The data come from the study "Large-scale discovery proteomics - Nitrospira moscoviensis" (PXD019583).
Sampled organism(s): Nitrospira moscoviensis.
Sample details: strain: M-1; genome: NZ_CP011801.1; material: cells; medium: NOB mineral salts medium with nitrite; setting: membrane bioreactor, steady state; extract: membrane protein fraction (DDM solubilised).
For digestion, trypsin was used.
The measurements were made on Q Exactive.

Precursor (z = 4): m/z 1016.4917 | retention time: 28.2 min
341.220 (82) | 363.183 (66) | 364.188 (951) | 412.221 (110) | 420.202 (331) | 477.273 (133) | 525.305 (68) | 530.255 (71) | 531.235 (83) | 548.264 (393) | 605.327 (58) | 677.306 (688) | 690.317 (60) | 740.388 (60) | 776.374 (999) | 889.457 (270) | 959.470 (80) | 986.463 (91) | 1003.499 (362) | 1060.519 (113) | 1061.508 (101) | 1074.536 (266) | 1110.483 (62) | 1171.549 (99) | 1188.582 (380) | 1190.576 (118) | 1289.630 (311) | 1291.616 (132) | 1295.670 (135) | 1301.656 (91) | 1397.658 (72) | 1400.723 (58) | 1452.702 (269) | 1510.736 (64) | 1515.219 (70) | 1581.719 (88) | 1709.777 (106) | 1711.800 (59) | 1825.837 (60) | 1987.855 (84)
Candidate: TYVLQTSQNPYRVNPEGKYDQEYTNANIVEQGMGR
Certainty: almost certain
Mods: none
Chemical formula: C175H268N50O60S
Bonds covered: 17 of 34
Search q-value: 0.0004
Observed mass: 4061.938 Da
Fragment annotation: {"363.183": "y_3", "420.202": "y_4", "548.264": "y_5", "677.306": "y_6", "776.374": "y_7", "889.457": "y_8", "1003.499": "y_9", "1074.536": "y_10", "1188.582": "y_11", "1289.630": "y_12", "1452.702": "y_13", "1581.719": "y_14", "1709.777": "y_15", "1987.855": "y_17", "364.188": "b_3", "477.273": "b_4", "605.327": "b_5", "531.235": "y_5-NH3", "986.463": "y_9-NH3", "1171.549": "y_11-NH3", "341.220": "internal-VLQ", "412.221": "internal-PEGK"}